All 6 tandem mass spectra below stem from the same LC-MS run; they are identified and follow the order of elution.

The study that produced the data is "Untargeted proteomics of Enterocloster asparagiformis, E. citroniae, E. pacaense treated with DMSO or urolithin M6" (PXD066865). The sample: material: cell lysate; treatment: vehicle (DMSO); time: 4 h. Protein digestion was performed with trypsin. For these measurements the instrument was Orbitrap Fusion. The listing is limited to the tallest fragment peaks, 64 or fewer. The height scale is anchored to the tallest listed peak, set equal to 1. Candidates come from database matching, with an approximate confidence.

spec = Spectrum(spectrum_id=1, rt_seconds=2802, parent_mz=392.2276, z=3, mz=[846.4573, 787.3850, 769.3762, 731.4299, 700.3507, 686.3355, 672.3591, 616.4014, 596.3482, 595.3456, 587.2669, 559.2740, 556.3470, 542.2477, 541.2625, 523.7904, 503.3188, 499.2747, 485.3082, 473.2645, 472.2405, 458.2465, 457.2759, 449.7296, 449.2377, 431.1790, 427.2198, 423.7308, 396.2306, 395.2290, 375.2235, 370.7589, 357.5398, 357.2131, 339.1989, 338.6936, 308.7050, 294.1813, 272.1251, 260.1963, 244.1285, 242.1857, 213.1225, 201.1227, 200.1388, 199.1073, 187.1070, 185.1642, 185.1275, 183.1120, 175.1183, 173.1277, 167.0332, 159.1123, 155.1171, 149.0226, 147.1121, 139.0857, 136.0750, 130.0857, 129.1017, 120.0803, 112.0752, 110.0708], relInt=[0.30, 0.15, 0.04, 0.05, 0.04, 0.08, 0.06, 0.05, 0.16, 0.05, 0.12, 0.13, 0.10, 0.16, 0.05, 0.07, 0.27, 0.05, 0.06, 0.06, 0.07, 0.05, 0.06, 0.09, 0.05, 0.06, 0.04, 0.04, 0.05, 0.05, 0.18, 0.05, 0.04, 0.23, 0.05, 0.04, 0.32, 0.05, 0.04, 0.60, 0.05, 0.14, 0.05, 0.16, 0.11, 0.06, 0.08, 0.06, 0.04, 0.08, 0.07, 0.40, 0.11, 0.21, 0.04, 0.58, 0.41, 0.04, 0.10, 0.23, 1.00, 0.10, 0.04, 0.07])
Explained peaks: {"y1 +K": 147.1121, "y2 +L": 260.1963, "y3 +D": 375.2235, "y4 +K": 503.3188, "y5 +L": 616.4014, "y5^2": 308.7050, "y6 +D": 731.4299, "y7 +D": 846.4573, "y7^2": 423.7308, "y8^2 +V": 473.2645, "y9^2 +T": 523.7904, "b5": 559.2740, "b6 +L": 672.3591, "b8^2 +KD": 458.2465, "y1-H2O": 129.1017, "y1-NH3": 130.0857, "y2-H2O": 242.1857, "y3-H2O": 357.2131, "y4-H2O": 485.3082, "b2-NH3": 213.1225, "b4-NH3": 427.2198, "b5-H2O": 541.2625, "b5-NH3": 542.2477, "b8-H2O^2": 449.2377, "b8-NH3^2": 449.7296, "int(TV-CO)": 173.1277, "int(TV-H2O)": 183.1120, "int(TV)": 201.1227, "int(KD)": 244.1285, "int(TVDD)": 431.1790, "int(DDLK)": 472.2405}
Rank 1: KTVDDLKDLK
Est. probability: 99%
Monoisotopic mass: 1173.6605 Da
Mass error: +0.4 ppm
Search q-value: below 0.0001
Precursor neutral mass: 1173.661 Da

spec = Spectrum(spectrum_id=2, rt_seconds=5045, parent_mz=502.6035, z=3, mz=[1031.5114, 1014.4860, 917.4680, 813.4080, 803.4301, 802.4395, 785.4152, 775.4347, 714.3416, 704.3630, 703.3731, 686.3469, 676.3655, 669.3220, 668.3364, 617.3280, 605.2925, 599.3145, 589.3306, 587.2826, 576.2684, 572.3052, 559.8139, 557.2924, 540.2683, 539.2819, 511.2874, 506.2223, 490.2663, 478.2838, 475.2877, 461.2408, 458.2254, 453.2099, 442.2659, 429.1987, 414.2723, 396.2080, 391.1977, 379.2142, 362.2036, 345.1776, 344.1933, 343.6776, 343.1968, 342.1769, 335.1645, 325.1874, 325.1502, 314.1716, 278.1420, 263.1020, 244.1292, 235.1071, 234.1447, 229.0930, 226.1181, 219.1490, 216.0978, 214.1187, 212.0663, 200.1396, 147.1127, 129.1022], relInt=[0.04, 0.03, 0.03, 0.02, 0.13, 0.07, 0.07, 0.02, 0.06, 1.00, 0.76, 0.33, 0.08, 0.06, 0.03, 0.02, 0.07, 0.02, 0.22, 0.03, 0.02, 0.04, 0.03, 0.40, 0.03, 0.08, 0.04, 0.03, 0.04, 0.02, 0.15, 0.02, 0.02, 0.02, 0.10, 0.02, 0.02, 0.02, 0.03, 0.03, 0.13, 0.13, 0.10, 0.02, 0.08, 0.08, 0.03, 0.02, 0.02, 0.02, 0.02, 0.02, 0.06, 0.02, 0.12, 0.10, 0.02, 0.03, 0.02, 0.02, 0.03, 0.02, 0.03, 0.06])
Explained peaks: {"y1 +K": 147.1127, "y2 +S": 234.1447, "y3 +Q": 362.2036, "y4 +I": 475.2877, "y5 +N": 589.3306, "y6 +N": 703.3731, "y7 +V": 802.4395, "b2 +KD": 244.1292, "b3 +V": 343.1968, "b4 +V": 442.2659, "b5 +D": 557.2924, "b6 +F": 704.3630, "b7 +V": 803.4301, "b8 +N": 917.4680, "b9 +N": 1031.5114, "y1-H2O": 129.1022, "y3-H2O": 344.1933, "y3-NH3": 345.1776, "y5-NH3": 572.3052, "b2-H2O": 226.1181, "b3-H2O": 325.1874, "b5-H2O": 539.2819, "b5-NH3": 540.2683, "b6-H2O": 686.3469, "b6-H2O^2": 343.6776, "b7-H2O": 785.4152, "b9-NH3": 1014.4860, "a4": 414.2723, "a6": 676.3655, "a7": 775.4347, "int(VN)": 214.1187, "int(QS)": 216.0978, "int(NN)": 229.0930, "int(DF-CO)": 235.1071, "int(DF)": 263.1020, "int(DVV)": 314.1716, "int(NNI)": 342.1769, "int(DVVD)": 429.1987, "int(VVDF)": 461.2408}
Rank 1: KDVVDFVNNIQSK
Est. probability: 99%
Monoisotopic mass: 1504.7886 Da
Mass error: +0.1 ppm
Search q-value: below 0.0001
Precursor neutral mass: 1504.789 Da

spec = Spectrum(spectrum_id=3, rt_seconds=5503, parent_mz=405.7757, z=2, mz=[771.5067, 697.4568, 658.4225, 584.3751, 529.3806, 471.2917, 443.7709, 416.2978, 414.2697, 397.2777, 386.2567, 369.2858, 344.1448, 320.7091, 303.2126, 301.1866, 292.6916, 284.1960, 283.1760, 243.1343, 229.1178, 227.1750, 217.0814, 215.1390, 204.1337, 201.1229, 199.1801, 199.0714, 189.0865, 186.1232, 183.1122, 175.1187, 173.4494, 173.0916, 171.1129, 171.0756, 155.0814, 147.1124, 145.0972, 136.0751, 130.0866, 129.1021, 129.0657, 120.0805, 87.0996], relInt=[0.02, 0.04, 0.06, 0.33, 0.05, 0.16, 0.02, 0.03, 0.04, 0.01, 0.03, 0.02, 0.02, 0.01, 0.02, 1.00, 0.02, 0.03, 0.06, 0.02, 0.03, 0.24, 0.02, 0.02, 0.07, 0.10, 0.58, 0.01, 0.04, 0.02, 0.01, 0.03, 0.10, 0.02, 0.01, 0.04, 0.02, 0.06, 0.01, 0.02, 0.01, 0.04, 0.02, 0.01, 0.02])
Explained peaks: {"y1 +K": 147.1124, "y2 +G": 204.1337, "y3 +P": 301.1866, "y4 +I": 414.2697, "y5 +G": 471.2917, "y6 +I": 584.3751, "y6^2": 292.6916, "y7 +L": 697.4568, "b2 +LL": 227.1750, "b4 +IG": 397.2777, "y1-H2O": 129.1021, "y1-NH3": 130.0866, "y2-H2O": 186.1232, "y3-H2O": 283.1760, "a2": 199.1801, "a4": 369.2858, "int(PG)": 155.0814, "int(IG)": 171.1129, "int(LIG)": 284.1960}
Rank 1: LLIGIPGK
Est. probability: 99%
Monoisotopic mass: 809.5375 Da
Mass error: -0.8 ppm
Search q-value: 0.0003
Precursor neutral mass: 809.537 Da

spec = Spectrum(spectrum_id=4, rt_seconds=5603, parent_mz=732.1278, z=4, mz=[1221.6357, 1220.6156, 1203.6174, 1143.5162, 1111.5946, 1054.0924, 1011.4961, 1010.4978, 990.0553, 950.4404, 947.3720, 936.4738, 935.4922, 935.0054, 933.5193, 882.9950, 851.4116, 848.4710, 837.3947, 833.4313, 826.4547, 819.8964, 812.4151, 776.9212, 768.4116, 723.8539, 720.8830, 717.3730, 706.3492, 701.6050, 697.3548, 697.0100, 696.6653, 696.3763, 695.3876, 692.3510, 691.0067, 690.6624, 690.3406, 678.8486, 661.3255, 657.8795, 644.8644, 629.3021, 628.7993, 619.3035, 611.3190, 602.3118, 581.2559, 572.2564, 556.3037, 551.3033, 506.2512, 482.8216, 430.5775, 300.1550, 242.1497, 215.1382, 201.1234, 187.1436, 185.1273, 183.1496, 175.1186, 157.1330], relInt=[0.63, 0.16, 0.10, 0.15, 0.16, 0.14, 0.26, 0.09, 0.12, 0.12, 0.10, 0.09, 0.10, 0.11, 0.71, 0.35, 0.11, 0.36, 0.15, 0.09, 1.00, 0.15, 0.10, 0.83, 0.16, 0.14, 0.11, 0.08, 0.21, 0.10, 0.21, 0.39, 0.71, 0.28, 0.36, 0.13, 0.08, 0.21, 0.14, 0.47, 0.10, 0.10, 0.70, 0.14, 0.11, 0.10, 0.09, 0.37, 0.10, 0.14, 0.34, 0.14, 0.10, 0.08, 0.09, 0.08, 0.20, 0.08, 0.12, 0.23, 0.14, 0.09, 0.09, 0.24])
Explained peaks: {"y1 +R": 175.1186, "y12^2": 644.8644, "y13^2 +T": 695.3876, "y14^2 +Y": 776.9212, "y15^2 +V": 826.4547, "y15^3": 551.3033, "y16^2 +I": 882.9950, "y17^2 +T": 933.5193, "y18^2 +I": 990.0553, "y19^2 +Q": 1054.0924, "y20^2 +D": 1111.5946, "b2 +AI": 185.1273, "b3 +D": 300.1550, "b8": 947.3720, "y14-NH3^2": 768.4116, "a2": 157.1330}
Rank 1: AIDEM(+15.99)QDQITIVYTPLHGTGNIPARR
Est. probability: 90%
Monoisotopic mass: 2924.4814 Da
Mass error: +0.2 ppm
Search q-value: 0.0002
Precursor neutral mass: 2924.482 Da

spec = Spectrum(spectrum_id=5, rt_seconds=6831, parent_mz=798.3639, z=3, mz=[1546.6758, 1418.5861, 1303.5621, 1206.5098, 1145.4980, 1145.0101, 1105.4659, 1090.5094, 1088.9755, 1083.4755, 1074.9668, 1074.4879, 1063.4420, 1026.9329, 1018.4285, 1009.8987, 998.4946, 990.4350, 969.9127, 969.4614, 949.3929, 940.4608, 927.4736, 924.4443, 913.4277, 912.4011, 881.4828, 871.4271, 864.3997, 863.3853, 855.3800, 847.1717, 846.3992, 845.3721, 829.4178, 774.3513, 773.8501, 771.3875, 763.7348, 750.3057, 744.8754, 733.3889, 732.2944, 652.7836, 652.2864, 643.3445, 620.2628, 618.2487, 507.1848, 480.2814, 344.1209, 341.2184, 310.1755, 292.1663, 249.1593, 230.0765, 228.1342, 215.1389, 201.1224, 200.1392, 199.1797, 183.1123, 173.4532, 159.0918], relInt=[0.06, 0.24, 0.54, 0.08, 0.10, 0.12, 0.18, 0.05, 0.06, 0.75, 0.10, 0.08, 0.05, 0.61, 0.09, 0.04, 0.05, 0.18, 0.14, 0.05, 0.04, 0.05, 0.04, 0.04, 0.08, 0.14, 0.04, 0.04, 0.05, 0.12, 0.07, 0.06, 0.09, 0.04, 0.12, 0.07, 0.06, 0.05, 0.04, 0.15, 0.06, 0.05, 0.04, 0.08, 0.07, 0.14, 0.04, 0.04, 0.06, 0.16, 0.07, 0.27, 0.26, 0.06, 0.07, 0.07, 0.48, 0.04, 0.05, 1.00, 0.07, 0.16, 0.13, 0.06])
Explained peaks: {"y2 +YK": 310.1755, "y4 +GI": 480.2814, "y5 +Y": 643.3445, "y6 +W": 829.4178, "y7 +C[+58.0055]": 990.4350, "y8 +D": 1105.4659, "y9 +T": 1206.5098, "y10 +P": 1303.5621, "y10^2": 652.2864, "y11 +D": 1418.5861, "y12 +K": 1546.6758, "y12^2": 773.8501, "y13^2 +Y": 855.3800, "y14^2 +N": 912.4011, "y15^2 +D": 969.9127, "y16^2 +N": 1026.9329, "y17^2 +I": 1083.4755, "b2 +NL": 228.1342, "b3 +I": 341.2184, "b9": 1090.5094, "y2-H2O": 292.1663, "y16-NH3^2": 1018.4285, "y17-NH3^2": 1074.9668, "a2": 200.1392, "int(ND)": 230.0765, "int(NDN)": 344.1209, "int(NDNY)": 507.1848, "imm. W": 159.0918, "y10^2 isotope": 652.7836, "y12^2 isotope": 774.3513}
Rank 1: NLINDNYKDPTDC[+58.0055]WYGIYK
Est. probability: 90%
Precursor neutral mass: 2392.070 Da

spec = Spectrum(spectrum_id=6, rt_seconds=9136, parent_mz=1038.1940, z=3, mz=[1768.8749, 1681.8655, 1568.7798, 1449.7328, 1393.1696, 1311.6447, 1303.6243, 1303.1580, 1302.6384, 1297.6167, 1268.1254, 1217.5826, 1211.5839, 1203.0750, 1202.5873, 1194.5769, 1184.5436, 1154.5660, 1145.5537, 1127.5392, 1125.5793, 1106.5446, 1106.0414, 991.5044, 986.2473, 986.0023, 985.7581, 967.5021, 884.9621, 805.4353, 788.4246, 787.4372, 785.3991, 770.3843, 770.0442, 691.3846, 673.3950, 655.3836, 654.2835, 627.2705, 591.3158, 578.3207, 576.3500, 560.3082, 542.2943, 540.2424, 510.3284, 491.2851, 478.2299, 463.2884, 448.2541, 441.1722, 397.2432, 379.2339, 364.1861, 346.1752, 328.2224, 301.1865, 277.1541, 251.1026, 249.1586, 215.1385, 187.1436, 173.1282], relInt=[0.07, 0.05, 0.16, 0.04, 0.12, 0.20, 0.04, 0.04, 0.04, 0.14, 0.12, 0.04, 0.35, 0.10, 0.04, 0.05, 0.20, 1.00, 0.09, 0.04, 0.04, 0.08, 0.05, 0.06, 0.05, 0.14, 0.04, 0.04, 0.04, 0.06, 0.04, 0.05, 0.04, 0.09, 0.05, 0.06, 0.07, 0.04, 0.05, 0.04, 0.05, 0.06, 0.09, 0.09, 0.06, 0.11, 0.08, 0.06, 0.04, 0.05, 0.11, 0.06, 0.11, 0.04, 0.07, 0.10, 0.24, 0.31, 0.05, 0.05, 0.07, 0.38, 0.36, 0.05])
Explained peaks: {"y3 +PGK": 301.1865, "y4 +F": 448.2541, "y5 +K": 576.3500, "y6 +D": 691.3846, "y10": 1184.5436, "y11 +I": 1297.6167, "y14 +GTI": 1568.7798, "y15 +I": 1681.8655, "y16 +S": 1768.8749, "y16^2": 884.9621, "y18^2 +NV": 991.5044, "y20^2 +ND": 1106.0414, "y21^2 +P": 1154.5660, "y22^2 +N": 1211.5839, "y23^2 +L": 1268.1254, "y24^2 +S": 1311.6447, "y25^2 +Y": 1393.1696, "y26^2 +L": 1449.7328, "b2 +TI": 215.1385, "b3 +L": 328.2224, "b4 +Y": 491.2851, "b5 +S": 578.3207, "b7 +LN": 805.4353, "y21-H2O^2": 1145.5537, "y22-H2O^2": 1202.5873, "y22-NH3^2": 1203.0750, "y24-H2O^2": 1302.6384, "b5-H2O": 560.3082, "b6-H2O": 673.3950, "b7-H2O": 787.4372, "b7-NH3": 788.4246, "a2": 187.1436, "a4": 463.2884, "int(LY-CO)": 249.1586, "int(YS)": 251.1026, "int(LY)": 277.1541, "int(LYS-H2O)": 346.1752, "int(LYS)": 364.1861, "int(NPND)": 441.1722, "int(YSLN)": 478.2299, "int(PNDNV)": 540.2424, "int(PNDNVS)": 627.2705, "y20^2 isotope": 1106.5446}
Rank 1: TILYSLNPNDNVSIGTIIGC[+58.0055]FQDKFPGK
Est. probability: 90%
Precursor neutral mass: 3111.560 Da